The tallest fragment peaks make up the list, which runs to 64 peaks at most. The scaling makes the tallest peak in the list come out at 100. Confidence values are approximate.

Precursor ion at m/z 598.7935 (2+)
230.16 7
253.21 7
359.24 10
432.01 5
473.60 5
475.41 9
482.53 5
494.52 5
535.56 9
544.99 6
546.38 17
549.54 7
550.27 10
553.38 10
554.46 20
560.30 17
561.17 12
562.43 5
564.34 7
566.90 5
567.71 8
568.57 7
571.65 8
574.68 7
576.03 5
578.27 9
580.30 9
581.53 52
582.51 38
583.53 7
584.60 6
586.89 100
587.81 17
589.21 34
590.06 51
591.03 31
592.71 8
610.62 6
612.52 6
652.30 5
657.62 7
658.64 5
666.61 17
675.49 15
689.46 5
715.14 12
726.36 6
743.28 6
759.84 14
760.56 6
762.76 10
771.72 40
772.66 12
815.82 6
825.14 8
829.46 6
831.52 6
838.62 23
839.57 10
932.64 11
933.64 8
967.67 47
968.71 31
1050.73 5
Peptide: TQEYEASQLK (near certain)
Mods: none; Chemical formula: C51H81N13O20; Theoretical neutral mass: 1195.5721 Da; Precursor error: +0.3 ppm; Backbone bonds with an ion: 6 of 9; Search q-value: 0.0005; Observed mass: 1195.572 Da; Order taken from the database: T1-Q2, S7-L9
Annotation: b2 (230.16), b3 (359.24), y4 (475.41), y5 (546.38), precursor-H2O^2 (590.06), y6 (675.49), y7 (838.62), y7 M+1 (839.57), y8 (967.67), y8 M+1 (968.71), b9 (1050.73)

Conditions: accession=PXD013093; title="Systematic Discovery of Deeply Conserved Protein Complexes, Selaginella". Sample origin: Selaginella moellendorffii. Proteolysis: trypsin. Instrument for these spectra: Orbitrap Fusion Lumos. Fragment tolerance: 0.5 m/z.